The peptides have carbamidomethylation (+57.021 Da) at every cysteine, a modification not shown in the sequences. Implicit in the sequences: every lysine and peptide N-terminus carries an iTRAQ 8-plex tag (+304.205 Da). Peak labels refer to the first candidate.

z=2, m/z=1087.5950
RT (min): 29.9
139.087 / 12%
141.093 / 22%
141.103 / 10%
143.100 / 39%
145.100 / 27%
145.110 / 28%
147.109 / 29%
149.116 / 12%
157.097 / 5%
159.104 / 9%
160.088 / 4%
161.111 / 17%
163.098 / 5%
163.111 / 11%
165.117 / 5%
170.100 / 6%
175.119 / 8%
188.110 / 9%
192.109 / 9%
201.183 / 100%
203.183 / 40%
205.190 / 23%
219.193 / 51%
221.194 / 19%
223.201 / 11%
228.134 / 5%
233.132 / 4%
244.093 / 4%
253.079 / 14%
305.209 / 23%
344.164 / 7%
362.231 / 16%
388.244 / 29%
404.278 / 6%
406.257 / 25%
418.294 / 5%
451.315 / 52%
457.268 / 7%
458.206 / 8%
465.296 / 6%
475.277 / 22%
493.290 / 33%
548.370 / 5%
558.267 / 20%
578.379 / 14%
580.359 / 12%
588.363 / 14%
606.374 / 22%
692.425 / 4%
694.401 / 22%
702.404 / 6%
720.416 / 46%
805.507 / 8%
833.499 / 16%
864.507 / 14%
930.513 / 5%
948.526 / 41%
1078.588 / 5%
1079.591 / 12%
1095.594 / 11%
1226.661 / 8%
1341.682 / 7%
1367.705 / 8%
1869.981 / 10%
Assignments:
451.32,y1 +K
580.36,y2 +E
694.40,y3 +N
864.51,y5 +GI
1079.59,y7 +SQ
1226.66,y8 +F
1341.68,y9 +D
406.26,b1 +T
493.29,b2 +S
606.37,b3 +I
720.42,b4 +N
833.50,b5 +I
948.53,b6 +D
1095.59,b7 +F
1367.71,b10 +SQG
475.28,b2-H2O
588.36,b3-H2O
702.40,b4-H2O
930.51,b6-H2O
465.30,a2
578.38,a3
692.43,a4
805.51,a5
1078.59,parent-H2O^2+
305.21,cleaved tag
Peptide: TSINIDFSQGINEK (0.99)
Formula: C81[13C]14H156N24[15N]2O31; Precursor error: -3.9 ppm; Share of listed intensity explained: 40%; Bonds covered: 12 of 13; Protein: Putative capsule polysaccharide export protein (MAE_41410, B0JR94); Residues: 429-442

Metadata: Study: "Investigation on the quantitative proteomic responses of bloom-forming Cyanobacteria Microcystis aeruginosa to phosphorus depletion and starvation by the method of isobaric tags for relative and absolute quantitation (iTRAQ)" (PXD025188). Organism(s): Microcystis aeruginosa. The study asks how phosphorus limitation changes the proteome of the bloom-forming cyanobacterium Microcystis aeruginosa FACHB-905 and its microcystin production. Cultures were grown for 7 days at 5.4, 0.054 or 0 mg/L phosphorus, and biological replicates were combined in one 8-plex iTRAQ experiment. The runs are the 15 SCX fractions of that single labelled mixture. Sample conditions: strain: FACHB-905; material: cells; medium: BG-11 with varied phosphorus; time: 7 days; mixed conditions: phosphorus 5.4 mg/L (2 replicates), 0.054 mg/L (3 replicates), 0 mg/L (3 replicates); fraction: SCX fraction 5. Digestion enzyme: trypsin. Run on Q Exactive HF, fragmented with HCD.